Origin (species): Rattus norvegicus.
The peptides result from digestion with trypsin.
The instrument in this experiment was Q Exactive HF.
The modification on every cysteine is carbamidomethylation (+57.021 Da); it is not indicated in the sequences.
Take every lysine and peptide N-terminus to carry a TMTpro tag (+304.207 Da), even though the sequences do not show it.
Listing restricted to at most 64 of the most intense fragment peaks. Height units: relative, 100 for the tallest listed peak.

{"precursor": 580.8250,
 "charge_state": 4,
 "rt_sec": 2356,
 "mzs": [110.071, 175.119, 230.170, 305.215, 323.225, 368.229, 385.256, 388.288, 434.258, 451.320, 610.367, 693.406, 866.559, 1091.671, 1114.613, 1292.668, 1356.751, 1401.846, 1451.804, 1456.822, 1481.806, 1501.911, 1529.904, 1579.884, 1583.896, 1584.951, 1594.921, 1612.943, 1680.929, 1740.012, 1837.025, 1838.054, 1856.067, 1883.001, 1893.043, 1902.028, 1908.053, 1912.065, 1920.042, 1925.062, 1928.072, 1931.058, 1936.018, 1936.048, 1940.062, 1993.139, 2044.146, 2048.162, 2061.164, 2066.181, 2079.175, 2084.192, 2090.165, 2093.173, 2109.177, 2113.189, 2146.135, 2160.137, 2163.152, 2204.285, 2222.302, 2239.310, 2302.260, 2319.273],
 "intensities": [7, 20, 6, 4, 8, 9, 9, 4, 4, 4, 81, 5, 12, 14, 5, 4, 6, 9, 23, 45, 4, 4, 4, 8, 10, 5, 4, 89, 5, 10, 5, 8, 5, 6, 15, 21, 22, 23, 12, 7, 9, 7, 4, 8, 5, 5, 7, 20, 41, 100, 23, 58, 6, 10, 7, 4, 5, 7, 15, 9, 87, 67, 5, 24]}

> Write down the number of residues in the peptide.
A total of 14 residues.

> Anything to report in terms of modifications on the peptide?
Yes, record phosphorylation on T9.

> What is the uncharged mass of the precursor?
It is 2319.271 Da, since (m/z − 1.00728) × 4 gives that value.

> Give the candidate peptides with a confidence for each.
EKPQPGRQT[Phospho]PQPLR
Match probability: 99%

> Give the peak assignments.
175.119 = y1; 385.256 = y3; 610.367 = y5; 434.258 = b1; 866.559 = b2; 1091.671 = b4; 1401.846 = b7; 1529.904 = b8; 1936.018 = b11; 368.229 = y3-NH3; 693.406 = y6-H3PO4; 1356.751 = y12-H3PO4; 1612.943 = b9-H3PO4; 1838.054 = b11-H3PO4; 1501.911 = a8; 305.215 = cleaved tag

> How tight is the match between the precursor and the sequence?
Referenced to the computed m/z of 580.8250, the error is 0.0 ppm.

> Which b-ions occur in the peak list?
b1, b2, b4, b7, b8 and b11.

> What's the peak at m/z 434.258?
Assignment for m/z 434.258: b1, i.e. the first residue (E), charge 1+.